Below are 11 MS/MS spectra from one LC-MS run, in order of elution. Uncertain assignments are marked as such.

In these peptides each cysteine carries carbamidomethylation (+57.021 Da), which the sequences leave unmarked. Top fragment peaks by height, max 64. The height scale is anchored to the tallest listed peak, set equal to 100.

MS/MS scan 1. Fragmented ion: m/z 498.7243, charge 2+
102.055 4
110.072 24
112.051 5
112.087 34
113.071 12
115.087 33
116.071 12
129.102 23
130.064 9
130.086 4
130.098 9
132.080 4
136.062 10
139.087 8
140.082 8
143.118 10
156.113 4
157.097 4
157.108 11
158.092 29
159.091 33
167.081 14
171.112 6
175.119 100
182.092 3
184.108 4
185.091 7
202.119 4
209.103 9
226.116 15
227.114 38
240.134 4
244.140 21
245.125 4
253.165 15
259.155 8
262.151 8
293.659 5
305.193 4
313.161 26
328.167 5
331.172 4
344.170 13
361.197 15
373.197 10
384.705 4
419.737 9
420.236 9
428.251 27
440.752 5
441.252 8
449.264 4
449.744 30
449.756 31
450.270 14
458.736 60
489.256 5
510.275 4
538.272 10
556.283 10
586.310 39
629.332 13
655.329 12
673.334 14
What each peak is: 175.119 y1; 361.197 y2; 489.256 y3; 586.310 y4; 293.659 y4^2; 244.140 b2; 157.108 y1-H2O; 158.092 y1-NH3; 344.170 y2-NH3; 655.329 y5-H3PO4; 328.167 y5-H3PO4^2; 227.114 b2-NH3; 313.161 b3-H3PO4; 538.272 b5-H3PO4; 112.087 immonium R-NH3; 159.091 immonium W
Proposed peptide: SRS[+79.9663]PQWR
Match confidence: confident

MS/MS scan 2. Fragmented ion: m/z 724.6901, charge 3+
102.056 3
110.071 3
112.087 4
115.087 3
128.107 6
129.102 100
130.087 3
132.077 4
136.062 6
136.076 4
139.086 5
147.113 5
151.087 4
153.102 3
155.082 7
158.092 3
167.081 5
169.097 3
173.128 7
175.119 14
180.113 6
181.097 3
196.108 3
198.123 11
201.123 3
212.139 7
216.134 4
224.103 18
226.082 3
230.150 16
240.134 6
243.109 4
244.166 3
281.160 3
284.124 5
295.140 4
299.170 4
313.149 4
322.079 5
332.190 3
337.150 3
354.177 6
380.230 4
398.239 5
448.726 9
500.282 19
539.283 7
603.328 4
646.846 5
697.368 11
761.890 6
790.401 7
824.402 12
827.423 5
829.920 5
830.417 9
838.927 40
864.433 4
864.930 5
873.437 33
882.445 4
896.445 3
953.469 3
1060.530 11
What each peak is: 175.119 y1; 824.402 y8; 539.283 y10^2; 603.328 y11^2; 646.846 y12^2; 697.368 y13^2; 761.890 y14^2; 790.401 y15^2; 838.927 y16^2; 201.123 b2; 158.092 y1-NH3; 1060.530 y10-NH3; 829.920 y16-H2O^2; 830.417 y16-NH3^2; 873.437 y17-H3PO4^2; 398.239 b4-H3PO4; 173.128 a2; 243.109 AGGG internal; 284.124 PGE internal; 322.079 S[+79.9663]PG internal; 102.056 immonium E; 112.087 immonium R-NH3; 136.076 immonium Y
Proposed peptide: VTKS[+79.9663]PGETSKPRPFAGGGYR
Match confidence: confident

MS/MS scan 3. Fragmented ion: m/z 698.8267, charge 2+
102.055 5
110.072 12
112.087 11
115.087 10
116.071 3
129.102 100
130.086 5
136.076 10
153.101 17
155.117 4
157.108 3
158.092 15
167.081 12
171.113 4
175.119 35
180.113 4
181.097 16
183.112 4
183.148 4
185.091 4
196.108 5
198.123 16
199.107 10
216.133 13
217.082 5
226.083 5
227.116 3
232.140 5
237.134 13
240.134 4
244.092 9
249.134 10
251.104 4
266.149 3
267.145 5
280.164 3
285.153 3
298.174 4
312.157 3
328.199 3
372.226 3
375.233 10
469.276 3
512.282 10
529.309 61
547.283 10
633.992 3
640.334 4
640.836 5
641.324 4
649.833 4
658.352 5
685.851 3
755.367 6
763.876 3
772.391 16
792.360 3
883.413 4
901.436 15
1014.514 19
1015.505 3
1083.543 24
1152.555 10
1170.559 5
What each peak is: 175.119 y1; 232.140 y2; 529.309 y5; 658.352 y6; 772.391 y7; 901.436 y8; 1014.514 y9; 216.133 b2; 157.108 y1-H2O; 158.092 y1-NH3; 328.199 y3-NH3; 512.282 y5-NH3; 640.334 y6-H2O; 755.367 y7-NH3; 1083.543 y10-H3PO4; 198.123 b2-H2O; 199.107 b2-NH3; 285.153 b3-H3PO4; 641.324 b6-H3PO4; 649.833 p-H3PO4^2; 167.081 PS-H2O internal; 171.113 LG internal; 185.091 PS internal; 226.083 EN-H2O internal; 244.092 EN internal; 280.164 PSL-H2O internal; 298.174 PSL internal; 102.055 immonium E; 112.087 immonium R-NH3
Proposed peptide: KSS[+79.9663]LENEPSLGR
Match confidence: confident

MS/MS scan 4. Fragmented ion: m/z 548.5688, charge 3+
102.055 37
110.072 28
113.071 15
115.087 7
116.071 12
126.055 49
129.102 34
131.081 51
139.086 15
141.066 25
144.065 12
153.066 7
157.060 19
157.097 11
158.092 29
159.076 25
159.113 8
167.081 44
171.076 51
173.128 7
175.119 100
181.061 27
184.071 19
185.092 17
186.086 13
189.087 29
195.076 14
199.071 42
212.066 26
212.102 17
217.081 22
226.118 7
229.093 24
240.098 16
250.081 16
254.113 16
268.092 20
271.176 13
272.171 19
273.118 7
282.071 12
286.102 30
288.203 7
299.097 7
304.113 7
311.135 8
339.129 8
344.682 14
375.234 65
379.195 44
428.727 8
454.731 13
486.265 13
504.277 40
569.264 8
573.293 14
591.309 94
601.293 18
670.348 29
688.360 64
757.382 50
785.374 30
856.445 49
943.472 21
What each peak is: 175.119 y1; 288.203 y2; 375.234 y3; 504.277 y4; 591.309 y5; 688.360 y6; 344.682 y6^2; 217.081 b2; 304.113 b3; 158.092 y1-NH3; 271.176 y2-NH3; 486.265 y4-H2O; 573.293 y5-H2O; 670.348 y6-H2O; 757.382 y7-H3PO4; 379.195 y7-H3PO4^2; 856.445 y8-H3PO4; 428.727 y8-H3PO4^2; 199.071 b2-H2O; 286.102 b3-H2O; 102.055 a1; 189.087 a2; 131.081 SA-CO internal; 141.066 SA-H2O internal; 157.097 PS-CO internal; 159.076 SA internal; 167.081 PS-H2O internal; 185.092 PS internal; 186.086 AN internal; 229.093 NN internal; 273.118 SAN internal
Proposed peptide: ESSANNSVS[+79.9663]PSESLR
Match confidence: confident

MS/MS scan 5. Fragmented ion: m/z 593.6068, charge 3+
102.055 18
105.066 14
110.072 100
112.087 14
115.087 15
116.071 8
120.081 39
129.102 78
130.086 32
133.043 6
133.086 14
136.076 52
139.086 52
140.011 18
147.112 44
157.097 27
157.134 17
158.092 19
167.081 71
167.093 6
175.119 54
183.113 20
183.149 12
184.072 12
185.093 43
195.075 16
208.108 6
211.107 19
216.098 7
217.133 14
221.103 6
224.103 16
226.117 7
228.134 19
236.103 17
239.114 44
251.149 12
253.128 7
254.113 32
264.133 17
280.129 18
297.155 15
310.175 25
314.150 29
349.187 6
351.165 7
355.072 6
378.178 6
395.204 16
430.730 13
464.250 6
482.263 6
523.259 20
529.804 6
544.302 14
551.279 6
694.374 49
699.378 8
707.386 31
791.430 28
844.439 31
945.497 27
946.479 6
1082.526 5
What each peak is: 175.119 y1; 395.204 y3; 523.259 y4; 707.386 y6; 844.439 y7; 945.497 y8; 185.093 b2; 158.092 y1-NH3; 378.178 y3-NH3; 464.250 y8-H2O^2; 167.081 b2-H2O; 254.113 b3-H3PO4; 351.165 b4-H3PO4; 157.097 a2; 221.103 TH-H2O internal; 239.114 TH internal; 251.149 HL internal; 110.072 immonium H; 112.087 immonium R-NH3; 120.081 immonium F; 136.076 immonium Y
Proposed peptide: SPS[+79.9663]PFTHTHLAQGYR
Match confidence: probable
Runners-up: S[+79.9663]PSPFTHTHLAQGYR (unlikely)
The site of the modification is ambiguous.

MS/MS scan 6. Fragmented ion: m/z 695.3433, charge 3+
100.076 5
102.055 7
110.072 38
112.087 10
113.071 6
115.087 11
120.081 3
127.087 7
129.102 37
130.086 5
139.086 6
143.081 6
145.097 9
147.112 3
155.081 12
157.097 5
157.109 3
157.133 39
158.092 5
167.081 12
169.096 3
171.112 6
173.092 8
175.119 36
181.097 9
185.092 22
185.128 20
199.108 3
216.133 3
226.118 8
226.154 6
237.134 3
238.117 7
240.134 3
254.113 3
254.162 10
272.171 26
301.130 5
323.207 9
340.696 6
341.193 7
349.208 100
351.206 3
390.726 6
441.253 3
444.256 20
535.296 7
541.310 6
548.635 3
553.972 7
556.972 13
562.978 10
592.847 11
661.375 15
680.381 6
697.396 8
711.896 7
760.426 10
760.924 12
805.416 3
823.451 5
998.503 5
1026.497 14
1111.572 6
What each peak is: 175.119 y1; 444.256 y4; 349.208 y6^2; 185.128 b2; 157.109 y1-H2O; 158.092 y1-NH3; 680.381 y6-NH3; 340.696 y6-NH3^2; 390.726 y7-H3PO4^2; 592.847 y10-H3PO4^2; 661.375 y11-H3PO4^2; 711.896 y12-H3PO4^2; 760.426 y13-H3PO4^2; 157.133 a2; 145.097 AT-CO internal; 155.081 AT-H2O internal; 169.096 PA internal; 171.112 PT-CO internal; 173.092 AT internal; 181.097 PT-H2O internal; 199.108 PT internal; 254.162 PR internal; 301.130 HY internal; 110.072 immonium H; 112.087 immonium R-NH3; 760.924 y13-H3PO4^2 13C
Proposed peptide: ALTT[+79.9663]PTHYKLT[+79.9663]PRPATR
Match confidence: likely
Runners-up: ALT[+79.9663]TPTHYKLT[+79.9663]PRPATR (unlikely)
The site of the modification is ambiguous.

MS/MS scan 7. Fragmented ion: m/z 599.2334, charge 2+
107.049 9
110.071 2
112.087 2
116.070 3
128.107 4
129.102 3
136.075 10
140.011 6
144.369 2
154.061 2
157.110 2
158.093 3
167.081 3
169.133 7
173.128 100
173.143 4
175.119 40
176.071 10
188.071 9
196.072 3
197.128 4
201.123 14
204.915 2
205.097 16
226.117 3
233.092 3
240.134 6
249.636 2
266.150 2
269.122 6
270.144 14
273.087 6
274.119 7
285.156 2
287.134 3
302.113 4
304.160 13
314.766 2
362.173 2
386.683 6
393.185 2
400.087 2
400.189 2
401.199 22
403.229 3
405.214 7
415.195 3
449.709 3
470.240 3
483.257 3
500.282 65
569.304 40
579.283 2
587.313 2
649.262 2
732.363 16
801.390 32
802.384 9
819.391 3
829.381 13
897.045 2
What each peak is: 175.119 y1; 304.160 y2; 403.229 y3; 500.282 y4; 201.123 b2; 157.110 y1-H2O; 158.093 y1-NH3; 287.134 y2-NH3; 483.257 y4-NH3; 569.304 y5-H3PO4; 285.156 y5-H3PO4^2; 732.363 y6-H3PO4; 270.144 b3-H3PO4; 173.128 a2; 169.133 PV-CO internal; 197.128 PV internal; 112.087 immonium R-NH3; 136.075 immonium Y
Proposed peptide: SLS[+79.9663]YS[+79.9663]PVER
Match confidence: likely
Runners-up: S[+79.9663]LSYS[+79.9663]PVER (unlikely)
The site of the modification is ambiguous.

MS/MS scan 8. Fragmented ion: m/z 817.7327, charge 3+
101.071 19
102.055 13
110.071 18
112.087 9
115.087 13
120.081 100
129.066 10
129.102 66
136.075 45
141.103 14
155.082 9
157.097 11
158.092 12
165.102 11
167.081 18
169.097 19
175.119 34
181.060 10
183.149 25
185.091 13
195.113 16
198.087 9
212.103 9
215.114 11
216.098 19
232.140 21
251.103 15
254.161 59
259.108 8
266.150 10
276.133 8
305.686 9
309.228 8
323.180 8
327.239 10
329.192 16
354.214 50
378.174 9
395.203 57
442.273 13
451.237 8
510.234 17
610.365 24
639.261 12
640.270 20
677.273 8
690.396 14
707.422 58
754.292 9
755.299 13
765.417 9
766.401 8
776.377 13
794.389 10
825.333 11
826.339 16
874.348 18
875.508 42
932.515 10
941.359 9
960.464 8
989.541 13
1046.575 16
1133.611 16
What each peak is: 175.119 y1; 329.192 y3; 165.102 y3^2; 442.273 y4; 610.365 y6; 305.686 y6^2; 707.422 y7; 354.214 y7^2; 875.508 y9; 932.515 y10; 989.541 y11; 1046.575 y12; 1133.611 y13; 254.161 b2; 677.273 b6; 158.092 y1-NH3; 690.396 y7-NH3; 323.180 b3-H3PO4; 451.237 b4-H3PO4; 794.389 b9-H3PO4; 874.348 b9-H2O; 198.087 AGS-H2O internal; 212.103 GGP internal; 216.098 AGS internal; 266.150 PAP internal; 101.071 immonium Q; 102.055 immonium E; 112.087 immonium R-NH3
Proposed peptide: RPS[+79.9663]QGAAGSPSLESGGGPAPPALGPR
Match confidence: probable

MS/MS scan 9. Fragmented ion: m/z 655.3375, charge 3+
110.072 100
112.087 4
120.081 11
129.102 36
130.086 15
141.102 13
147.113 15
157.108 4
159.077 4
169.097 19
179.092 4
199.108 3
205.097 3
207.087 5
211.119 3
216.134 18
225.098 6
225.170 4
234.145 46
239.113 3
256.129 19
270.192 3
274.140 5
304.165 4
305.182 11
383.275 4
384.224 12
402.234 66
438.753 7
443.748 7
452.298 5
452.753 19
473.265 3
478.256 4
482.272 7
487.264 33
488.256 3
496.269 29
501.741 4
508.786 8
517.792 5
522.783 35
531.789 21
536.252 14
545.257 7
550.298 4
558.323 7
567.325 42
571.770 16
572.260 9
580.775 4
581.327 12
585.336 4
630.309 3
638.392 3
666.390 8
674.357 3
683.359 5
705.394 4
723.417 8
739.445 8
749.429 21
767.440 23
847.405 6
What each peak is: 147.113 y1; 234.145 y2; 305.182 y3; 402.234 y4; 558.323 y6; 705.394 y7; 550.298 y11^2; 270.192 b2; 383.275 b3; 501.741 b8^2; 545.257 b9^2; 580.775 b10^2; 630.309 b11^2; 129.102 y1-H2O; 130.086 y1-NH3; 216.134 y2-H2O; 384.224 y4-H2O; 452.298 b4-H3PO4; 567.325 b5-H3PO4; 666.390 b6-H3PO4; 767.440 b7-H3PO4; 847.405 b7-H2O; 452.753 b8-H3PO4^2; 496.269 b9-H3PO4^2; 536.252 b9-H2O^2; 531.789 b10-H3PO4^2; 571.770 b10-H2O^2; 572.260 b10-NH3^2; 581.327 b11-H3PO4^2; 141.102 PA-CO internal; 159.077 SA internal; 169.097 PA internal; 205.097 FG internal; 207.087 HS-H2O internal; 211.119 TH-CO internal; 225.098 HS internal; 239.113 TH internal; 256.129 PAS internal; 304.165 VFG internal; 110.072 immonium H; 112.087 immonium R-NH3; 120.081 immonium F
Proposed peptide: RILS[+79.9663]DVTHSAVFGVPASK
Match confidence: probable

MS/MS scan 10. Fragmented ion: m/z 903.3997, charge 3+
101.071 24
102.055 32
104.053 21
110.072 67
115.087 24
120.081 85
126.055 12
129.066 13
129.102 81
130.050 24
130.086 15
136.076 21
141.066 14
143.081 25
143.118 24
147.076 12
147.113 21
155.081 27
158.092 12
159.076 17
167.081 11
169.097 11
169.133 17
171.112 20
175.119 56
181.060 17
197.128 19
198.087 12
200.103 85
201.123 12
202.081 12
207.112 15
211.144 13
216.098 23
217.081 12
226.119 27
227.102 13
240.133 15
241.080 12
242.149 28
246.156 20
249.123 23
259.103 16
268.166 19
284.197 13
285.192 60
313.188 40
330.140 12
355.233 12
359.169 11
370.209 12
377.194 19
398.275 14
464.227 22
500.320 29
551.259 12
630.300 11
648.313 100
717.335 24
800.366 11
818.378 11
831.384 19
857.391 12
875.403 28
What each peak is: 175.119 y1; 246.156 y2; 377.194 y3; 464.227 y4; 551.259 y5; 648.313 y6; 143.081 b2; 200.103 b3; 313.188 b4; 158.092 y1-NH3; 630.300 y6-H2O; 717.335 y7-H3PO4; 359.169 y7-H3PO4^2; 818.378 y8-H3PO4; 875.403 y9-H3PO4; 115.087 a2; 285.192 a4; 198.087 ASG-H2O internal; 216.098 ASG internal; 242.149 AGL internal; 259.103 SGN internal; 284.197 GLL internal; 330.140 GANS internal; 355.233 AGLL internal; 101.071 immonium Q; 104.053 immonium M; 120.081 immonium F
Proposed peptide: AAGLLGANSASFSQASGNMGTS[+79.9663]PSSMAR
Match confidence: probable

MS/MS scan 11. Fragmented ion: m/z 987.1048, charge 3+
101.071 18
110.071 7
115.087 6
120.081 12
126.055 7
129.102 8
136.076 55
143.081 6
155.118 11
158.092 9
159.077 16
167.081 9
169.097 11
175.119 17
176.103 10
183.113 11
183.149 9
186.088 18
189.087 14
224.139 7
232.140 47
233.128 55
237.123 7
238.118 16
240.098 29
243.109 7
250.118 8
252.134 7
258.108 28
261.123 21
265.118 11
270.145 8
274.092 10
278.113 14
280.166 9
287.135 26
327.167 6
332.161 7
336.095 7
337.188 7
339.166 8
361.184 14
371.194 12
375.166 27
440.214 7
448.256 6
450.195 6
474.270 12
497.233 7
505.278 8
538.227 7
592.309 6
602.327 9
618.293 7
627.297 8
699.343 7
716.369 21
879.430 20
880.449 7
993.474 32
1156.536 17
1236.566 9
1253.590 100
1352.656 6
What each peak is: 175.119 y1; 232.140 y2; 361.184 y3; 474.270 y4; 602.327 y5; 716.369 y6; 879.430 y7; 440.214 y7^2; 993.474 y8; 1156.536 y9; 1253.590 y10; 627.297 y10^2; 1352.656 y11; 189.087 b2; 158.092 y1-NH3; 699.343 y6-NH3; 1236.566 y10-NH3; 618.293 y10-H2O^2; 258.108 b3-H3PO4; 371.194 b4-H3PO4; 159.077 TG internal; 169.097 PA internal; 186.088 GQ internal; 233.128 PY-CO internal; 237.123 YT-CO internal; 243.109 NQ internal; 250.118 YN-CO internal; 261.123 PY internal; 265.118 YT internal; 278.113 YN internal; 287.135 TGQ internal; 332.161 PAY internal; 336.095 S[+79.9663]PA internal; 375.166 PYN internal; 450.195 YTGQ internal; 538.227 PYNY internal; 101.071 immonium Q; 136.076 immonium Y
Proposed peptide: TSS[+79.9663]ISGPLS[+79.9663]PAYTGQVPYNYNQLEGR
Match confidence: unlikely
Runners-up: TSSIS[+79.9663]GPLS[+79.9663]PAYTGQVPYNYNQLEGR (unlikely); TSSISGPLS[+79.9663]PAYT[+79.9663]GQVPYNYNQLEGR (unlikely); TSSISGPLS[+79.9663]PAY[+79.9663]TGQVPYNYNQLEGR (unlikely)
The site of the modification is ambiguous.

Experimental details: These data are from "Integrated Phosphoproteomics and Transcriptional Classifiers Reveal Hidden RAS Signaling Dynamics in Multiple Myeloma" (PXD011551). Material from Homo sapiens was analysed. Phosphoproteomics of human multiple myeloma cell lines to study RAS-related signaling. Here two lines, MM.1S and AMO-1, are profiled in three biological replicates each, label-free. Recorded for this sample: health: multiple myeloma; strain: MM.1S; extract: phosphopeptide enrichment (Fe3+-IMAC). Enzyme: trypsin. Instrument: Q Exactive Plus; fragmentation: HCD.